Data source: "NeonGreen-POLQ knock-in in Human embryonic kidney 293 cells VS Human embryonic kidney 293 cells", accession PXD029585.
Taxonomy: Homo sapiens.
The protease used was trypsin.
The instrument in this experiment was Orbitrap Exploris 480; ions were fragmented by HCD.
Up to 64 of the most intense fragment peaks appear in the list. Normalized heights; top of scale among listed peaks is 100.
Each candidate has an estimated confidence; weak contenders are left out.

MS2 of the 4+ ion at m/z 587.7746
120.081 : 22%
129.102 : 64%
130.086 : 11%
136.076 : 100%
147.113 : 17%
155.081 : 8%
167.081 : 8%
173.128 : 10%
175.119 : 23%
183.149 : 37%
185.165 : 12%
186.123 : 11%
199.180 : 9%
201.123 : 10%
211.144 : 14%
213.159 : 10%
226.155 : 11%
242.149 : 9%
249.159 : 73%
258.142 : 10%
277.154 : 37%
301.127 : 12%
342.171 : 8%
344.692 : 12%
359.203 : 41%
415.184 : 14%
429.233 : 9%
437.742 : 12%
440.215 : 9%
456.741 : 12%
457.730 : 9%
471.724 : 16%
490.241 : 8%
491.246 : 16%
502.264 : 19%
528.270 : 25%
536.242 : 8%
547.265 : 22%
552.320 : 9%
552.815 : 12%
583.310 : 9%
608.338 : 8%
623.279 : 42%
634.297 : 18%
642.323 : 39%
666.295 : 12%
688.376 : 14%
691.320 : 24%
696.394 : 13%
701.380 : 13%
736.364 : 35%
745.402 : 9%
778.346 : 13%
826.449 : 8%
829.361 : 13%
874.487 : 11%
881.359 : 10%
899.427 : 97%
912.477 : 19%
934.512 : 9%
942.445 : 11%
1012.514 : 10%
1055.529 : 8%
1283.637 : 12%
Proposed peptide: YHEVHYILLDPSCSGSGMPSR
Confidence: 0.99
Modifications: none
Molecular formula: C102H154N28O32S2
Calculated monoisotopic mass: 2347.0725 Da
Precursor mass error: -1.4 ppm
Explained intensity: 34%
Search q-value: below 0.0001
Protein match: 28S rRNA (cytosine-C(5))-methyltransferase (NSUN5, Q96P11)
Measured neutral mass: 2347.069 Da
Peaks accounted for: 136.076 = Y immonium, 359.203 = y3, 642.323 = b10 2+, 528.270 = b8 2+, 691.320 = y7, 175.119 = y1, 547.265 = y5, 634.297 = y6, 471.724 = b7 2+, 415.184 = b6 2+, 829.361 = b6, 778.346 = y8, 666.295 = b5, 1283.637 = b10, 301.127 = b2, 942.445 = b7, 881.359 = y9, 490.241 = y4, 1055.529 = b8